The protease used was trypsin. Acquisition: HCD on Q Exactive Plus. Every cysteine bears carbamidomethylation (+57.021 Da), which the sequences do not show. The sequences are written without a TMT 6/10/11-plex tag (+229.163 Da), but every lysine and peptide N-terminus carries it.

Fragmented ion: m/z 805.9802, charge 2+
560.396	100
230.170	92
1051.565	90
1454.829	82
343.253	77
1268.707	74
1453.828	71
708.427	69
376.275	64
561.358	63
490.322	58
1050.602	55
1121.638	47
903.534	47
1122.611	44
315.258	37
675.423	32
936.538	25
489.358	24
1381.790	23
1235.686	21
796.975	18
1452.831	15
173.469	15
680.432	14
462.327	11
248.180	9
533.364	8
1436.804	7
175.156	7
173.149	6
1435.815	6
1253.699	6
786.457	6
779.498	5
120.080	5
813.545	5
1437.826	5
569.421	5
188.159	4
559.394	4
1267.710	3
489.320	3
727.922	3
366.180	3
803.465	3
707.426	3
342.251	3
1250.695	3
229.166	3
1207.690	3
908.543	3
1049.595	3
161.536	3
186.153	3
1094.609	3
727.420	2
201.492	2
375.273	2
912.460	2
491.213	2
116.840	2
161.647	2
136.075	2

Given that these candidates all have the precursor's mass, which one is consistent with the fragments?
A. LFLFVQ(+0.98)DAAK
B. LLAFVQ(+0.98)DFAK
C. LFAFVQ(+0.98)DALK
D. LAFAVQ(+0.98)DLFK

Final answer: C, LFAFVQ(+0.98)DALK.

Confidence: confident, 98%
Interpreted peaks: 560.396 [y3], 230.170 [cleaved tag], 1051.565 [b7], 343.253 [b1], 1268.707 [y9], 708.427 [b4], 376.275 [y1], 561.358 [b3], 490.322 [b2], 1050.602 [y7], 1121.638 [y8], 903.534 [y6], 1122.611 [b8], 315.258 [a1], 675.423 [y4], 936.538 [b6], 489.358 [y2], 1235.686 [b9], 796.975 [precursor-H2O 2+], 680.432 [a4], 462.327 [a2], 533.364 [a3], 786.457 [y5-H2O], 120.080 [imm F], 366.180 [int. FAF], 1250.695 [y9-H2O], 1207.690 [a9], 908.543 [a6], 1094.609 [a8], 491.213 [int. FVQ(+0.98)D]